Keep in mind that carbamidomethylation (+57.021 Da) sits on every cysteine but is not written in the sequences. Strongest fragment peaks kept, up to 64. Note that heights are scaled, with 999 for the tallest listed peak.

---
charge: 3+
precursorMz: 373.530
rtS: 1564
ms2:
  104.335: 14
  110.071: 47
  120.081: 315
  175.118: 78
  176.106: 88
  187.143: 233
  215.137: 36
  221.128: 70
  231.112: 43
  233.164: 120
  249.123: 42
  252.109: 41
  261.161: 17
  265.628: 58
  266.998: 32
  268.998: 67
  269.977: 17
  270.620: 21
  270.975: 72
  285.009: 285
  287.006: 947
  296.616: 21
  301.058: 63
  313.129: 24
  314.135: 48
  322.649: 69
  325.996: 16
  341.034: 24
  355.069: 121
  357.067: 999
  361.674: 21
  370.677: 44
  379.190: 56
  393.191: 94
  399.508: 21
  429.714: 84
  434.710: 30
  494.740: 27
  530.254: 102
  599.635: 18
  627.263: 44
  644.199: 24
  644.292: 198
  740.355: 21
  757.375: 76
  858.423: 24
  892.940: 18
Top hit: IFTLNHSMR
Chance of being right: 99%
Formula: C49H79N15O13S; Share of listed intensity explained: 31%; Cleavages seen: 6 of 8; Protein's organism: Salmo salar; Neutral mass: 1117.568 Da; Stretches of unproven order: I1-F2, S7-M8
Annotation: 110.071 -> imm(H); 120.081 -> imm(F); 175.118 -> y1; 233.164 -> a2; 261.161 -> b2; 265.628 -> y4^2+; 314.135 -> y5-17^2+; 322.649 -> y5^2+; 370.677 -> y6-17^2+; 379.190 -> y6^2+; 393.191 -> y3; 429.714 -> y7^2+; 494.740 -> y8-17^2+; 530.254 -> y4; 627.263 -> y5-17; 644.292 -> y5; 740.355 -> y6-17; 757.375 -> y6; 858.423 -> y7

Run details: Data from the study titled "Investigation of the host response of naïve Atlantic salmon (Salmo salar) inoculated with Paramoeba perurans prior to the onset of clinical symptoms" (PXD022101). The biological source of the sample is Salmo salar. Conditions of this sample: material: blood serum. Peptides were produced with trypsin as the protease. Acquired on Q Exactive with HCD.